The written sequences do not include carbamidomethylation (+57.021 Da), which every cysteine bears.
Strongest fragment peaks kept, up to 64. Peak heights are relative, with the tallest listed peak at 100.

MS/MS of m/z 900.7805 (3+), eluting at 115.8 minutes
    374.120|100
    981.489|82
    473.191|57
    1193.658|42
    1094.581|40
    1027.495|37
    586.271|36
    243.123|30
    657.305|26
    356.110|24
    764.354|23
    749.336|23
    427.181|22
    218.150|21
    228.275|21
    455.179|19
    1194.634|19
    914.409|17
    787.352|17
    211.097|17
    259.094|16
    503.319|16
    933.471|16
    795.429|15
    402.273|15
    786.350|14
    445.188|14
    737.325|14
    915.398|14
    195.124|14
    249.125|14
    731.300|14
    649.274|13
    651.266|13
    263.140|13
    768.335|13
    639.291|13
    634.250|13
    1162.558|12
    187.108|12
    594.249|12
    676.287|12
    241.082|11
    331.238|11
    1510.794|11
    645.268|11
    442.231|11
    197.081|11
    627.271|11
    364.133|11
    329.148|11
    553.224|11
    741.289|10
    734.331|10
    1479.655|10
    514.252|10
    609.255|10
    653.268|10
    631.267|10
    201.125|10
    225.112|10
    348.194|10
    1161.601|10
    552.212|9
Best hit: (ac)-TDDVLAEQLYMSVVIGEYETAIAK
Probability correct: 0.90
Chemical formula: C120H190N26O42S
Calculated monoisotopic mass: 2699.3252 Da
Precursor mass error: -2.0 ppm
Matched intensity: 57%
Backbone bonds with an ion: 17 of 23
Residues whose order the peaks leave open: T1-D2, M11-V13, G16-E17, Y18-E19, A23-K24
Assigned peaks:
- 187.108: internal SV
- 201.125: y2-NH3
- 218.150: y2
- 241.082: b2-H2O
- 259.094: b2
- 329.148: internal AEQ
- 331.238: y3
- 356.110: b3-H2O
- 374.120: b3
- 402.273: y4
- 442.231: internal LAEQ
- 455.179: b4-H2O
- 473.191: b4
- 503.319: y5
- 586.271: b5
- 639.291: b6-H2O
- 657.305: b6
- 768.335: b7-H2O
- 786.350: b7
- 795.429: y7
- 914.409: b8
- 981.489: y9
- 1027.495: b9
- 1094.581: y10
- 1193.658: y11
- 1510.794: y14

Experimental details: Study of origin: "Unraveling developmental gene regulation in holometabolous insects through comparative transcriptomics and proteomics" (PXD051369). This one is from Bombyx mori. The sample: material: whole animal; time: egg, freshly laid (white); stage: egg. The peptides result from digestion with trypsin. Note that the data were acquired on Orbitrap Exploris 480 with HCD fragmentation.